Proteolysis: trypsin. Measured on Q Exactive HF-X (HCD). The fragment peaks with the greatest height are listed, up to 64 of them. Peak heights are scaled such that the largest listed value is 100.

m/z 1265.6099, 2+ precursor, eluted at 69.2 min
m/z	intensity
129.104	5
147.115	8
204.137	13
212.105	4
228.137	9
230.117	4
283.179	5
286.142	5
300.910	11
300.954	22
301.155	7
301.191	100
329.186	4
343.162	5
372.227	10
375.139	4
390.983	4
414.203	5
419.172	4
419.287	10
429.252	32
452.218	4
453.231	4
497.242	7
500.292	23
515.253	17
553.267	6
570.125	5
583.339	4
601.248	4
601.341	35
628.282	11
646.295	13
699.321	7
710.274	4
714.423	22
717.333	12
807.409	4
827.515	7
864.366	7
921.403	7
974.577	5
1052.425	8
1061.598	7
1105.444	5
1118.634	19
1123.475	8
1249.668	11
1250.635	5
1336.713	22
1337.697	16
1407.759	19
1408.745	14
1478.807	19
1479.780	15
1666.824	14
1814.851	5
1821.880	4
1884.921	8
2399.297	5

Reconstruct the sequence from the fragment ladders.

Precursor: m/z 1265.6099; charge: 2+; neutral mass: 2529.205 Da.

Start at 19.018 (water plus a proton) and follow the y series from the C-terminus:
y1 147.115: +128.097 = K
y2 204.137: +57.022 = G
y3 301.191: +97.054 = P
y4 372.227: +71.036 = A
y5 429.252: +57.025 = G
y6 500.292: +71.040 = A
y7 601.341: +101.049 = T
y8 714.423: +113.082 = L/I
y9 827.515: +113.092 = L/I
y10 974.577: +147.062 = F
y11 1061.598: +87.021 = S
y12 1118.634: +57.036 = G
y13 1249.668: +131.034 = M
y14 1336.713: +87.045 = S
y15 1407.759: +71.046 = A
y16 1478.807: +71.048 = A
Subtract the last y ion from the whole peptide (MH+): 1051.41 = residues left unassigned

b series (read from the N-terminus; start 1.007, a proton):
b? 286.142: +285.135 = possibly E + R, or V + W (order not shown)
b? 414.203: +128.061 = Q
b? 515.253: +101.050 = T
b? 646.295: +131.042 = M
b? 717.333: +71.038 = A
b? 864.366: +147.033 = M(+15.99)
b? 921.403: +57.037 = G
b? 1052.425: +131.022 = M
b? 1123.475: +71.050 = A

What the steps support is [gap 285.135]QTMAM(ox)GMAASMGSFLLTAGAPGK; they leave the rest open. L = Leu or Ile.

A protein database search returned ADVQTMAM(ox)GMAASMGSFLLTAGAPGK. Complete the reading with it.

ADV weighs 285.132, for the gap of 285.135.
Whole peptide: calculated 2529.174 Da, measured 2529.205.

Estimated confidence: secure
Fragment ions:
- y1-18, 129.104
- y1, 147.115
- y2, 204.137
- int QT-18, 212.105
- int VQ, 228.137
- int QT, 230.117
- y3-18, 283.179
- b3, 286.142
- int TAGA, 301.155
- y3, 301.191
- int VQT, 329.186
- y4, 372.227
- b4, 414.203
- y5, 429.252
- b5-18, 497.242
- y6, 500.292
- b5, 515.253
- y7, 601.341
- b6-18, 628.282
- b6, 646.295
- b7-18, 699.321
- y8, 714.423
- b7, 717.333
- y9, 827.515
- b8, 864.366
- b9, 921.403
- y10, 974.577
- b10, 1052.425
- y11, 1061.598
- b11-18, 1105.444
- y12, 1118.634
- b11, 1123.475
- y13, 1249.668
- y14, 1336.713
- y15, 1407.759
- y16, 1478.807
- y18, 1666.824
- y20, 1884.921